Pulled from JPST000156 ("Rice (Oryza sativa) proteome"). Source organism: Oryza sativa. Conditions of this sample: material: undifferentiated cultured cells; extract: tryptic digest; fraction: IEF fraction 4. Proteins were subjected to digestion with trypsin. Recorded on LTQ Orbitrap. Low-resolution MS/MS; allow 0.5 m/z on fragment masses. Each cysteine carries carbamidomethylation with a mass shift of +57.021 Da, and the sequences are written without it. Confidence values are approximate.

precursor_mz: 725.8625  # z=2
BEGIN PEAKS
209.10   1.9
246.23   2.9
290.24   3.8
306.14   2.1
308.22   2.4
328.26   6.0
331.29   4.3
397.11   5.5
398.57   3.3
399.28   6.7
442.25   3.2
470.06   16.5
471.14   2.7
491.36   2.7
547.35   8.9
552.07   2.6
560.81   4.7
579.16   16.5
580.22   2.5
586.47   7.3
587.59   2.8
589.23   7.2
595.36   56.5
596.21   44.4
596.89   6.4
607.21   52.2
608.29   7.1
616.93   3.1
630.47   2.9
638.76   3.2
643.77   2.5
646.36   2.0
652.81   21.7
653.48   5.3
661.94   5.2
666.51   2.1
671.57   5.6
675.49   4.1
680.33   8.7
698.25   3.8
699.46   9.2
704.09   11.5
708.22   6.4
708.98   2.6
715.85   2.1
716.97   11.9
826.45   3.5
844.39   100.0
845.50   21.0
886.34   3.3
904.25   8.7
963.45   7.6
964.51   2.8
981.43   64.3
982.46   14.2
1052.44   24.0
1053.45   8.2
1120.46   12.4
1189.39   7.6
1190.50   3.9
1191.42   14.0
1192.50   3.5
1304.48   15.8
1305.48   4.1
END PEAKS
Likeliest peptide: TCHAHPTVSEALK
Assignment confidence: very high, 99%
Elemental formula: C61H99N19O20S; Mass error: +4.8 ppm; Share of listed intensity explained: 73%; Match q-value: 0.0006
Matched peaks:
- y5, 547.35
- y6, 646.36
- y8, 844.39
- y9, 981.43
- y9²⁺, 491.36
- y10, 1052.44
- y11²⁺, 595.36
- b4, 470.06
- b5, 607.21
- b6, 704.09
- b8, 904.25
- b10, 1120.46
- b11, 1191.42
- b12, 1304.48
- b12²⁺, 652.81
- y8-H2O, 826.45
- y9-H2O, 963.45
- b5-H2O, 589.23
- b8-H2O, 886.34
- a5, 579.16
- prec-H2O²⁺, 716.97
- b4 M+1, 471.14
- b5 M+1, 608.29
- y8 M+1, 845.50
- y9-H2O M+1, 964.51
- y9 M+1, 982.46
- y10 M+1, 1053.45
- b11 M+1, 1192.50
- b12 M+1, 1305.48